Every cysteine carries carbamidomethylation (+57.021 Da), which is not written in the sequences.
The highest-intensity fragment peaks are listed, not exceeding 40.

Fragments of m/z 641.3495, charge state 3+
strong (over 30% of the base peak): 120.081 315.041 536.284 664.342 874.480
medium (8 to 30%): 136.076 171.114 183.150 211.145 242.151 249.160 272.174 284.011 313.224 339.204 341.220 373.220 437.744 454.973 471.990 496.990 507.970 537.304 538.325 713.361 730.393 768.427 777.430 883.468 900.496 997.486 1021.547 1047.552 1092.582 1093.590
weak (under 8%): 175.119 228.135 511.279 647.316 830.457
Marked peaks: 874.480: y7, 120.081: imm(F), 664.342: y5, 536.284: y4, 136.076: imm(Y), 437.744: y7^2+, 1093.590: y9 M+1, 777.430: y6, 1092.582: y9, 183.150: int. PL-CO, 1021.547: y8, 730.393: b7, 272.174: y2, 242.151: b3, 900.496: b9, 171.114: b2, 211.145: int. PL, 339.204: int. PLQ, 883.468: b9-NH3, 713.361: b7-NH3, 373.220: y3, 313.224: a4, 1047.552: b10, 341.220: b4, 511.279: y8^2+, 647.316: y5-NH3, 228.135: int. QV, 175.119: y1
Hits:
1. LGAVFNQVAFPLQYTPR at M+1 (confidence 90%)
PTMs: none
Elemental formula: C91H137N23O23
Calculated mass: 1920.0258 Da
Matched intensity: 76%
Cleavages seen: 13 of 16
Source protein: Splicing factor 3B subunit 3 (SF3B3, Q15393)
Organism: Homo sapiens
Neutral mass: 1921.027 Da (M+1 peak)

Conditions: Species: Homo sapiens. Enzyme: trypsin. Ion dissociation was performed by HCD.